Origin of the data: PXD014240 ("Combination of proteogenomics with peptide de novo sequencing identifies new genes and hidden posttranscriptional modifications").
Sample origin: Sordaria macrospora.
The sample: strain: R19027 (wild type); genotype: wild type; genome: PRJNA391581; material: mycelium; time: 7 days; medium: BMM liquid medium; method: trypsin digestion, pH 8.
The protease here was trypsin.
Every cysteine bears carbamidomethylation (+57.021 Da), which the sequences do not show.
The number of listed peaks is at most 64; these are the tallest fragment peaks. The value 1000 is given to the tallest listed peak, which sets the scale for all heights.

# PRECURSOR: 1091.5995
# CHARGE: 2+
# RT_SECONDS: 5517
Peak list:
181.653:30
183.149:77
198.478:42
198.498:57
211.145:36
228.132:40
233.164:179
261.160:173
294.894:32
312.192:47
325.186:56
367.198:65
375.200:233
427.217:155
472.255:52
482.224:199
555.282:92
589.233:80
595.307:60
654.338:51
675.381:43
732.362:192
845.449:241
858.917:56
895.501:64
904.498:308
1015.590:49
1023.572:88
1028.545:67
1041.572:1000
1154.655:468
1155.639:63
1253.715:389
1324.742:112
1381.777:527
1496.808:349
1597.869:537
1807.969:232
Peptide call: FLNPITDGAVLPVLHLN[+0.9840]GYK
Estimated probability: 98%
Lower-ranked matches: none close
PTMs: deamidation on N17
Monoisotopic mass: 2181.1834 Da
Intensity explained: 90%
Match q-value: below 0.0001
From protein: Phosphoketolase (SMACR_06396, A0A8S8ZI62)
Residues: 209-228
Measured neutral mass: 2181.184 Da
Peak assignments: 183.15 int(PI-CO), 211.15 int(PI), 228.13 int(LN), 233.16 a2, 261.16 b2, 312.19 int(PIT), 325.19 int(LNP), 367.20 y3, 375.20 b3, 427.22 int(PITD), 472.26 b4, 482.22 y4, 595.31 y5, 675.38 int(PVLHLN[+0.9840]), 732.36 y6, 845.45 y7, 895.50 y17-H2O++, 904.50 y17++, 1028.55 b10, 1041.57 y9, 1154.66 y10, 1253.72 y11, 1324.74 y12, 1381.78 y13, 1496.81 y14, 1597.87 y15, 1807.97 y17